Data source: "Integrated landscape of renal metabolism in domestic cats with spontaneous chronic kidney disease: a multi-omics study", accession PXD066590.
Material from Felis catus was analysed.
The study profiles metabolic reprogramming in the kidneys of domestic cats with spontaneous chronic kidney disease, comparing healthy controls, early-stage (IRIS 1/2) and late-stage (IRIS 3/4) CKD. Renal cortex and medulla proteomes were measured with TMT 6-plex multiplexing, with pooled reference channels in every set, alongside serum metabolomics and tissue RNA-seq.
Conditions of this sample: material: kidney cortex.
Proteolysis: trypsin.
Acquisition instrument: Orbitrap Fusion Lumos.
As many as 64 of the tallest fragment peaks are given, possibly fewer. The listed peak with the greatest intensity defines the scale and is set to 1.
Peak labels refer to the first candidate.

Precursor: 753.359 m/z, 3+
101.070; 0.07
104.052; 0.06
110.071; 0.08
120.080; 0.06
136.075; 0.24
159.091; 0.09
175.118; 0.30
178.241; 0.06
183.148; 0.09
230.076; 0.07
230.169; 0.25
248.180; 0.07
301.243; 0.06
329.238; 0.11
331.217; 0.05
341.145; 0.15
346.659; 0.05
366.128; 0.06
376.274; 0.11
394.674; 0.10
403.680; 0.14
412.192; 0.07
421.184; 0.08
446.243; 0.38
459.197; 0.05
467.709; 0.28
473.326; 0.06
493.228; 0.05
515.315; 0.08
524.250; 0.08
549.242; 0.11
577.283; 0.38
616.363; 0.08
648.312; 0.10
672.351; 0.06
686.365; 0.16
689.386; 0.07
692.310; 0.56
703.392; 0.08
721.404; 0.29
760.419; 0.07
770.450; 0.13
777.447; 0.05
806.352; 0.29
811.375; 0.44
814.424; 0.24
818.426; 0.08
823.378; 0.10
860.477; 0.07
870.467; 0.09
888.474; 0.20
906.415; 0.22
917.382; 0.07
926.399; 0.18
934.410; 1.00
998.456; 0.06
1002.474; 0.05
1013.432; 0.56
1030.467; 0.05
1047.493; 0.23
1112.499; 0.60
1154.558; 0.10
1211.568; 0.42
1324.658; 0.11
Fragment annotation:
- 175.118: y1
- 421.184: y3
- 549.242: y4
- 648.312: y5
- 811.375: y6
- 926.399: y7
- 1013.432: y8
- 1112.499: y9
- 1211.568: y10
- 1324.658: y11
- 331.217: b1
- 446.243: b2
- 577.283: b3
- 692.310: b4
- 806.352: b5
- 934.410: b6
- 1047.493: b7
- 917.382: b6-NH3
- 1030.467: b7-NH3
- 906.415: a6
- 230.076: internal DN
- 366.128: internal SDY
- 101.070: Q immonium
- 104.052: M immonium
- 136.075: Y immonium
- 230.169: intact tag
First choice: [TMT6plex]-TDMDNQIVVSDYVQMDR
Certainty: 0.99
Alternatives: nothing close
PTMs: a TMT 6/10/11-plex tag on the N-terminus | Calculated monoisotopic mass: 2257.0558 Da | Share of listed intensity explained: 64% | Backbone bonds with an ion: 15 of 16 | From protein: T-complex protein 1 subunit delta (CCT4, A0ABI7VRY6) | Protein's organism: Felis catus | Observed mass: 2257.055 Da | Residues whose order the peaks leave open: M15-D16